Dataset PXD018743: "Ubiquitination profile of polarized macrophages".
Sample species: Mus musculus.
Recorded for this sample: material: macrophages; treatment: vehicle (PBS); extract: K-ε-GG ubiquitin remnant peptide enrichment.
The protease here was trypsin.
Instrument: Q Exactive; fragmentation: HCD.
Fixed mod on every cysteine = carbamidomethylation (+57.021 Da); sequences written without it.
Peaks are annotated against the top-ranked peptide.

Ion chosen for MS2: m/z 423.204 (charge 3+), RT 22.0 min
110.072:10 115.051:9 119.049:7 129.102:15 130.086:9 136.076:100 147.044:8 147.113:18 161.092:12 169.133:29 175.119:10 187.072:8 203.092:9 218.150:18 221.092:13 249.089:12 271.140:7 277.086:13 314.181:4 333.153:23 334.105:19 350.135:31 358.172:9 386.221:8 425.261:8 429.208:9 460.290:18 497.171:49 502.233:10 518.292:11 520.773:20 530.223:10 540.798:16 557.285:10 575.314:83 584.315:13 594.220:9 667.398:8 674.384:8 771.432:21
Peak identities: 129.102 y1-H2O, 130.086 y1-NH3, 136.076 imm(Y), 147.113 y1, 187.072 int(GE), 218.150 y2, 221.092 b2, 249.089 int(EM[Oxidation]-CO), 277.086 int(EM[Oxidation]), 314.181 int(K[GG]A), 334.105 int(GEM[Oxidation]), 350.135 b3, 358.172 int(DK[GG]), 386.221 y6^2, 429.208 int(DK[GG]A), 460.290 y3, 497.171 b4, 530.223 b5-CH4SO, 575.314 y4, 594.220 b5, 674.384 y5, 771.432 y6
Likeliest peptide: YGEM[Oxidation]PVDK[GG]AK
Assignment confidence: 0.99
Close rivals: n/a
Modified residues: oxidation on M4 and a diglycine remnant of ubiquitin on K8; Calculated monoisotopic mass: 1266.5914 Da; Protein's organism: Mus musculus; Measured neutral mass: 1266.590 Da